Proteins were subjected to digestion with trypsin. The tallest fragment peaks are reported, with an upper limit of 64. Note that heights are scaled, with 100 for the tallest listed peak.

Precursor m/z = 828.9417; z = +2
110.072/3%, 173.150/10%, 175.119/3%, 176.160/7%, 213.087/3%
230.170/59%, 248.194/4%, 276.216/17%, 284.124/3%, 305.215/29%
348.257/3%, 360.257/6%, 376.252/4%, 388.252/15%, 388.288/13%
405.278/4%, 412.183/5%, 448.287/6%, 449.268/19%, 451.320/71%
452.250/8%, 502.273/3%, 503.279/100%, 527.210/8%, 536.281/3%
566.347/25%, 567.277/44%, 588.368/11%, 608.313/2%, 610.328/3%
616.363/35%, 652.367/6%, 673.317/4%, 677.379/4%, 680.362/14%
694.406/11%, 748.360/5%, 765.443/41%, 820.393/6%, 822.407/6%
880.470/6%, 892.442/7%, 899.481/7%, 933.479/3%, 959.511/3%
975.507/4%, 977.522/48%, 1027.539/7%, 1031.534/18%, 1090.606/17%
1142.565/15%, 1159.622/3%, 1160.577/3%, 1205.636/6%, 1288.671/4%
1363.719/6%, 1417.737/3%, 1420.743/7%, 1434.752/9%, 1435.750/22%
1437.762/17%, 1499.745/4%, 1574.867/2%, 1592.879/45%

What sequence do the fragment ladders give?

The precursor ion (m/z 828.9417, charge 2+) has a neutral mass of 1655.869 Da.

y ions in order from the C-terminus, measured from water plus a proton (19.018):
y1 451.320: +432.302 = K(+304.21)
y2 566.347: +115.027 = D
y3 694.406: +128.059 = Q
y4 765.443: +71.037 = A
y5 880.470: +115.027 = D
y6 977.522: +97.052 = P
y7 1090.606: +113.084 = L/I
y8 1205.636: +115.030 = D
Going from the last y ion to the whole peptide (MH+): 451.24 = M(+15.99) with the terminal +304.21

b series, N-terminal residue first, counted from a proton (1.007):
b1 452.250: +451.243 = M(+15.99) with the terminal +304.21
b2 567.277: +115.027 = D
b3 680.362: +113.085 = L/I
b5 892.442: +212.080 = a gap consistent with D + P

Peptide: [TMTpro]-M[Oxidation]DLPDAQDK[TMTpro] | calculated mass: 1655.869 Da. Telling L from I takes more than these masses.

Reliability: almost certain
Peak labels: 451.320 (y1), 566.347 (y2), 694.406 (y3), 765.443 (y4), 880.470 (y5), 977.522 (y6), 1090.606 (y7), 1205.636 (y8), 452.250 (b1), 567.277 (b2), 680.362 (b3), 892.442 (b5), 677.379 (y3-17), 959.511 (y6-18), 503.279 (b2-64), 616.363 (b3-64), 899.481 (b6-64), 1027.539 (b7-64), 1142.565 (b8-64), 652.367 (a3), 284.124 (internal PDA), 412.183 (internal PDAQ), 527.210 (internal PDAQD), 305.215 (intact tag)